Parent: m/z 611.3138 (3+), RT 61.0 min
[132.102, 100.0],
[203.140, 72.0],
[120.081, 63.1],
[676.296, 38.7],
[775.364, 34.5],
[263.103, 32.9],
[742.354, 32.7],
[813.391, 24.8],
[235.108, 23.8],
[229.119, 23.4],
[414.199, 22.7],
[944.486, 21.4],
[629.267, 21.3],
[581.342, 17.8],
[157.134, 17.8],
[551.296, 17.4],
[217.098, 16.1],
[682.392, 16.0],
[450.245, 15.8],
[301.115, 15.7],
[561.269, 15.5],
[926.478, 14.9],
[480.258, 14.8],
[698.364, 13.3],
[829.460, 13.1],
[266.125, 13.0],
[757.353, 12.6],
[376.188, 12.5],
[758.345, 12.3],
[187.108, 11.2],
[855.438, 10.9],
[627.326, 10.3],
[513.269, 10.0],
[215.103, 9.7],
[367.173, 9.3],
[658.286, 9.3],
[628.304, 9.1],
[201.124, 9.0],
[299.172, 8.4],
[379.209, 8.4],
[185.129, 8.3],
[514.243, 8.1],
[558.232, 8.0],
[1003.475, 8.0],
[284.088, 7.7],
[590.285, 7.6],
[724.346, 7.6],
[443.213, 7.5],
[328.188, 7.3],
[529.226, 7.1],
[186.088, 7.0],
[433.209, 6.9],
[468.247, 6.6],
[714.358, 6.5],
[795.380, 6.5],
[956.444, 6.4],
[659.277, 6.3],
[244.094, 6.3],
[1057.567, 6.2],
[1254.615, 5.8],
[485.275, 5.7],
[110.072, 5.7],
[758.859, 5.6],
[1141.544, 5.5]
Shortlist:
* FDLGQDVIDFTGHALAL (high)
Formula: C84H126N20O26
Calculated monoisotopic mass: 1830.9152 Da
Error: +2.4 ppm
Bond coverage: 13 of 16
Order taken from the database: F1-D2, G12-A14
Fragment matches:
132.102: y1 +L
203.140: y2 +A
581.342: y6
682.392: y7 +T
829.460: y8 +F
944.486: y9 +D
1057.567: y10 +I
263.103: b2 +FD
376.188: b3 +L
433.209: b4 +G
561.269: b5 +Q
676.296: b6 +D
775.364: b7 +V
1003.475: b9 +ID
758.859: b14^2
185.129: y2-H2O
926.478: y9-H2O
627.326: y12-H2O^2
658.286: b6-H2O
757.353: b7-H2O
758.345: b7-NH3
235.108: a2
186.088: internal GQ
187.108: internal DV-CO
201.124: internal DL-CO
215.103: internal DV
229.119: internal DL
244.094: internal QD
266.125: internal GHA
299.172: internal LGQ
301.115: internal GQD
328.188: internal DVI
367.173: internal TGHA
379.209: internal GHAL
414.199: internal DLGQ
443.213: internal DVID
110.072: H immonium
120.081: F immonium

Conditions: The sample analysed here came from Homo sapiens. Peptides were fragmented with HCD.